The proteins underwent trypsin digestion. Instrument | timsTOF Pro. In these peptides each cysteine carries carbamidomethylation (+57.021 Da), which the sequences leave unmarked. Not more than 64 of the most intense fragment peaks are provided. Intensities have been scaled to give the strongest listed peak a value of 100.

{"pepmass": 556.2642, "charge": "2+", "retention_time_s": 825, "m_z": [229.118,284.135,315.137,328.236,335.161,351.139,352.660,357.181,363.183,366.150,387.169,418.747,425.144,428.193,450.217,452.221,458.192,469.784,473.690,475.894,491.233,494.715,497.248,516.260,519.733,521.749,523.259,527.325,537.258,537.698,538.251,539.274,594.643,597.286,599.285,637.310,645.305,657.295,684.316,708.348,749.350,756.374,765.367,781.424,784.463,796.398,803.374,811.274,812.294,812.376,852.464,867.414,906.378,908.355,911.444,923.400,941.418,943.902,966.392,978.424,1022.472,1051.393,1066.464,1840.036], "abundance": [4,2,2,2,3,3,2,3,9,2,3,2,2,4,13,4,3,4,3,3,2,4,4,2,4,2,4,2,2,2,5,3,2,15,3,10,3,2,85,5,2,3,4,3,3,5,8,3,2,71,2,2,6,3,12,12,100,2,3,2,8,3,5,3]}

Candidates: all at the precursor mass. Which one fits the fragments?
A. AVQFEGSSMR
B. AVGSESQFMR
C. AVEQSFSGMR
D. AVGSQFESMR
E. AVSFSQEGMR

(C)
Totals of matched b and y ions: 1 for A, 1 for B, 7 for C, 2 for D and 3 for E.

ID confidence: 0.99
Peaks accounted for:
- 363.18: y3
- 450.22: y4
- 597.29: y5
- 684.32: y6
- 812.38: y7
- 941.42: y8
- 749.35: b7
- 923.40: y8-H2O
- 1022.47: y9-H2O
- 229.12: int(VE)
- 357.18: int(VEQ)